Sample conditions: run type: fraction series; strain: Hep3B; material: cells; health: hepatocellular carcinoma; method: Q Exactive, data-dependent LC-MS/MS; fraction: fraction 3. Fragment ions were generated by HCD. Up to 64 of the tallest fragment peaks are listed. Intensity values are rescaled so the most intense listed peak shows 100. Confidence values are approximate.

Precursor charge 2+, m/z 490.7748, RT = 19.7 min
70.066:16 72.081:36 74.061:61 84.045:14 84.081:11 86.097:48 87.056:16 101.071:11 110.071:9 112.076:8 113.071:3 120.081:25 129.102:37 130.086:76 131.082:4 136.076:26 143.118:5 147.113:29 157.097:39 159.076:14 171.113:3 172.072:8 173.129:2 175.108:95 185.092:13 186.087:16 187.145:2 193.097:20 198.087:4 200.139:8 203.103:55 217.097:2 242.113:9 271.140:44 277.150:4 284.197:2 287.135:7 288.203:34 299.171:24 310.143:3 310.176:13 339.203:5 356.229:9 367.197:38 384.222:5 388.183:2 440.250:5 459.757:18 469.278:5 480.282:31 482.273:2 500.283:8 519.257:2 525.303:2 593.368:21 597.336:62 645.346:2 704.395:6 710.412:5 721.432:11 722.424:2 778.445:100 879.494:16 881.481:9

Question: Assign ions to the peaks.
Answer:
74.06	a1
84.05	Imm-Q-NH3
84.08	Imm-K-NH3
86.10	Imm-L/I
101.07	Imm-Q
129.10	y1-H2O
130.09	y1-NH3
131.08	TG-CO internal
136.08	Imm-Y
143.12	LG-CO internal
147.11	y1
159.08	TG internal
171.11	LG internal
175.11	a2
185.09	b2-H2O
186.09	GQ internal
203.10	b2
242.11	b3-H2O
284.20	ILG internal
287.14	TGQ internal
299.17	GQI internal
310.18	y2
367.20	y3
388.18	b4
440.25	y8++
480.28	y4
593.37	y5
704.40	y6-NH3
778.45	y7
879.49	y8

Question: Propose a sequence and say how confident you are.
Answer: {"TTGQILGYK": 0.99}

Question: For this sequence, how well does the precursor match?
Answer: From the calculated m/z, 490.7742, an error of +1.2 ppm follows.